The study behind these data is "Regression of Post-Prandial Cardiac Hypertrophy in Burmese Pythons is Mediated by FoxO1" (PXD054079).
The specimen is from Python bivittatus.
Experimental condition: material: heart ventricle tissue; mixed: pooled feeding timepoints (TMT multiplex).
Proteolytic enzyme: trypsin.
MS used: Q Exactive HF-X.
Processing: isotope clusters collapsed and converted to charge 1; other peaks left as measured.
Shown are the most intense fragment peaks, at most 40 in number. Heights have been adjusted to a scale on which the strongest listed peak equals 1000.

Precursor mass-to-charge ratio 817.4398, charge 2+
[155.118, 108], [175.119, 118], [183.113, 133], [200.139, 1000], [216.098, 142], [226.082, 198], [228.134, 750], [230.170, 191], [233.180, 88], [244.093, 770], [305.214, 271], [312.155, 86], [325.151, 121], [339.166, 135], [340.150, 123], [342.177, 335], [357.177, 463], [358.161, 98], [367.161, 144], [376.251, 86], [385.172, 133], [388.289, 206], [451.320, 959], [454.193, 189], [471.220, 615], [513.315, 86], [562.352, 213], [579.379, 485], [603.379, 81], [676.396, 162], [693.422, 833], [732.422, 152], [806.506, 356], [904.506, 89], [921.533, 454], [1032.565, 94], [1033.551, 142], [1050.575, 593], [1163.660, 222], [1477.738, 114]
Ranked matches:
1. NINEIEDLNQK(tmtpro), 0.99
Formula: C63[13C]7H117N17[15N]2O25
Calculated mass: 1632.8644 Da
Error: +0.4 ppm
Share of listed intensity explained: 85%
Organism: Python bivittatus
Precursor neutral mass: 1632.865 Da
Order not fixed by the main ion series: N1-I2
Fragment matches:
200.139  a2+
216.098  NE-CO internal
226.082  NE-H2O internal
228.134  b2+
244.093  NE internal
305.214  tag ion
325.151  b3-NH3+
339.166  INE-H2O internal
340.150  IED-H2O internal
342.177  b3+
357.177  INE internal
358.161  IED internal
451.320  y1+
454.193  b4-NH3+
471.220  b4+
562.352  y2-NH3+
579.379  y2+
676.396  y3-NH3+
693.422  y3+
806.506  y4+
904.506  y5-NH3+
921.533  y5+
1032.565  y6-H2O+
1033.551  y6-NH3+
1050.575  y6+
1163.660  y7+